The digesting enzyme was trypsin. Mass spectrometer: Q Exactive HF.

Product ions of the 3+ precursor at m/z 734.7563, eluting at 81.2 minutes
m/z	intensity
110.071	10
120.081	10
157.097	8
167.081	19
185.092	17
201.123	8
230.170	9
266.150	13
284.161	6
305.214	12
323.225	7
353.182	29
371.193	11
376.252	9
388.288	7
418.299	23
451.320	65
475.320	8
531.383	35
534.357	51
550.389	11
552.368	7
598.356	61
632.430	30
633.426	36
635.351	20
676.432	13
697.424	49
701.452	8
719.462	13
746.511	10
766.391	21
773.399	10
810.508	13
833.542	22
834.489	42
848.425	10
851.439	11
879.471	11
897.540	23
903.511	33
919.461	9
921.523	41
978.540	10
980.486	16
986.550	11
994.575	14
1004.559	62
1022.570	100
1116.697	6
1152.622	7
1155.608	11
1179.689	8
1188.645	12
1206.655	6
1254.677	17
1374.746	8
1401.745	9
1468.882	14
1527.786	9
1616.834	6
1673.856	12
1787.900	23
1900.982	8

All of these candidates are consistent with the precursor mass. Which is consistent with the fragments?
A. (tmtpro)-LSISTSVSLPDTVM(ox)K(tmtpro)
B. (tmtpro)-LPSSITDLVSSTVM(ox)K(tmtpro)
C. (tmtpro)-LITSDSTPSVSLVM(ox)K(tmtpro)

(tmtpro)-LITSDSTPSVSLVM(ox)K(tmtpro), option C.

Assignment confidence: 99%
Peak labels:
y1 +K(tmtpro): 451.320
y2 +M(ox): 598.356
y3 +V: 697.424
y4 +L: 810.508
y5 +S: 897.540
b1 +(tmtpro)-L: 418.299
b2 +I: 531.383
b3 +T: 632.430
b4 +S: 719.462
b5 +D: 834.489
b6 +S: 921.523
b7 +T: 1022.570
b9 +PS: 1206.655
y2-CH4SO: 534.357
y3-CH4SO: 633.426
y4-CH4SO: 746.511
y5-CH4SO: 833.542
y8-CH4SO: 1116.697
b4-H2O: 701.452
b6-H2O: 903.511
b7-H2O: 1004.559
b9-H2O: 1188.645
b11-H2O: 1374.746
a7: 994.575
int PS-CO: 157.097
int PS-H2O: 167.081
int PS: 185.092
int SL: 201.123
int PSV-H2O: 266.150
int PSV: 284.161
int PSVS: 371.193
cleaved tag: 305.214